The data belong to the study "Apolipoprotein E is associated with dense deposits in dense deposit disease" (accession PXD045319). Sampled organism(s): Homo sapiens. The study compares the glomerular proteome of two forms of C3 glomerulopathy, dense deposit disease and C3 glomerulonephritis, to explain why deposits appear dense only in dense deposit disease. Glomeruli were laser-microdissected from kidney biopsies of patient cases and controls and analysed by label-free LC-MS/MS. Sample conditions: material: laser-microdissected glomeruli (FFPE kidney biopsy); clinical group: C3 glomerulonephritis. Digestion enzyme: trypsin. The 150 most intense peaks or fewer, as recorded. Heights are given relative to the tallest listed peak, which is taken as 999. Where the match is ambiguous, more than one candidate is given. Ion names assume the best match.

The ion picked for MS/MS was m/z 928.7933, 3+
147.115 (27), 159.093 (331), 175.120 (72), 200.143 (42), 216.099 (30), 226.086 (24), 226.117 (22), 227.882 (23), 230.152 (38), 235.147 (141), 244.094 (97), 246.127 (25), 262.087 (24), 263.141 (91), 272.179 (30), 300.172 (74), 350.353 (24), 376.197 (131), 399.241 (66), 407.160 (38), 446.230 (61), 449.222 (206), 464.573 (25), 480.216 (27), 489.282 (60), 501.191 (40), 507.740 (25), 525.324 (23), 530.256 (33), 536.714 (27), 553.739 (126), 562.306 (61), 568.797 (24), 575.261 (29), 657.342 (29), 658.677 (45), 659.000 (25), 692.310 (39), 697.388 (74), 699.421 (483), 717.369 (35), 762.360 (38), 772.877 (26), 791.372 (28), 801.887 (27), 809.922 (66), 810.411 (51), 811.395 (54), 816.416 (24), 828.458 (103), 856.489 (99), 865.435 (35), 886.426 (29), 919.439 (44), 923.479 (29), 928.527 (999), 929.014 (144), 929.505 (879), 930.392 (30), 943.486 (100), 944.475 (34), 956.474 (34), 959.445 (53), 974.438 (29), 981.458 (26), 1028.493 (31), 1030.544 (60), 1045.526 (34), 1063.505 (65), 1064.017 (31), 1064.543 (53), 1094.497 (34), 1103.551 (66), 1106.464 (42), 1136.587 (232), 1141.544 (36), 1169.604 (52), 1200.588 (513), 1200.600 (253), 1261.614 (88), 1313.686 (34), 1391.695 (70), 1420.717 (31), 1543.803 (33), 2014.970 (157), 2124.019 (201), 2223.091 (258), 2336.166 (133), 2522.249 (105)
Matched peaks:
| m/z | ion |
|---|---|
| 159.09 | Imm-W |
| 175.12 | y1 |
| 216.10 | QD-CO internal |
| 235.15 | a2 |
| 244.09 | QD internal |
| 263.14 | b2 |
| 272.18 | WL-CO internal |
| 300.17 | WL internal |
| 376.20 | y3 |
| 399.24 | VWL internal |
| 449.22 | b3 |
| 489.28 | y4 |
| 562.31 | b4 |
| 699.42 | y6 |
| 828.46 | y7 |
| 943.49 | y8 |
| 1094.50 | y9 |
| 2124.02 | y17 |
| 2223.09 | y18 |
| 2336.17 | y19 |
| 2522.25 | y20 |
Candidates:
1) YVWLVYEQDRPLKC(triox)DEPILSNR [85%]
Formula: C124H190N32O39S | Calculated mass: 2783.3589 Da | Mass error: -0.3 ppm | Cleavages seen: 11 of 21 | Organism: Homo sapiens | Measured neutral mass: 2783.358 Da | Residues the ladder does not order: Y1-V2, Y6-K13, P17-I18, S20-N21